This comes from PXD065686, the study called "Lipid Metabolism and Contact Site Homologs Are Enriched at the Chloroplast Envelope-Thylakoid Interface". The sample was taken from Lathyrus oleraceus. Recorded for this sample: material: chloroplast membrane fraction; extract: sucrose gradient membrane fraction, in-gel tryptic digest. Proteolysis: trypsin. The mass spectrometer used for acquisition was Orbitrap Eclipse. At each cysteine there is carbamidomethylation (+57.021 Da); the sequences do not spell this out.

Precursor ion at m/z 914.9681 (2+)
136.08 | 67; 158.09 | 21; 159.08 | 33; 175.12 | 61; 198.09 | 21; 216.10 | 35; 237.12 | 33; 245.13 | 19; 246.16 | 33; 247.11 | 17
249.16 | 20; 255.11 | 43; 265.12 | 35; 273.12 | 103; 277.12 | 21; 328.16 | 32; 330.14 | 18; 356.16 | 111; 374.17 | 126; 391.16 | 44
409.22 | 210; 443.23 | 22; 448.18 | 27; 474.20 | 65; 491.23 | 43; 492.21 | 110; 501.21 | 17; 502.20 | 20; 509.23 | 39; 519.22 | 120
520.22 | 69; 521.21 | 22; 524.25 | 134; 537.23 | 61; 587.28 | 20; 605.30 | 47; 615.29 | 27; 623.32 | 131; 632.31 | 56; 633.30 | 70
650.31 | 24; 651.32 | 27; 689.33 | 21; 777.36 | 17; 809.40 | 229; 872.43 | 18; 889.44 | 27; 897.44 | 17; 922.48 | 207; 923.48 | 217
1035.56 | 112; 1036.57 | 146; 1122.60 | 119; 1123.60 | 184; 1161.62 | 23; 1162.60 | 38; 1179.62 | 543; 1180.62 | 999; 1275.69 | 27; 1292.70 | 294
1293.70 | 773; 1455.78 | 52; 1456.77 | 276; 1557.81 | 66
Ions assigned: Imm-Y (136.08), y1-NH3 (158.09), b2 (159.08), y1 (175.12), internal-NT-H2O (198.09), internal-NT (216.10), internal-TY-CO (237.12), a3 (245.13), y2 (246.16), internal-TY-H2O (247.11), b3-H2O (255.11), internal-TY (265.12), b3 (273.12), b4-H2O (356.16), b4 (374.17), y3 (409.22), a5 (509.23), b5-H2O (519.22), y4 (524.25), b5 (537.23), y5 (623.32), b6-H2O (632.31), b6-NH3 (633.30), b6 (650.31), b7-H2O (689.33), y6 (809.40), b9-H2O (889.44), y7 (922.48), y7 13C (923.48), y8 (1035.56), y9 (1122.60), y10-H2O (1161.62), y10 (1179.62), y11-NH3 (1275.69), y11 (1292.70), y12 (1455.78)
Assignment: TGNTYLGSLLWVDYAR - secure
Explained intensity: 52%
Bonds covered: 14 of 15
From protein: Protein RETICULATA-RELATED 4 (KIW84_073881, A0A9D4VSL0)
Species: Pisum sativum
Measured neutral mass: 1827.922 Da
Order taken from the database: T1-G2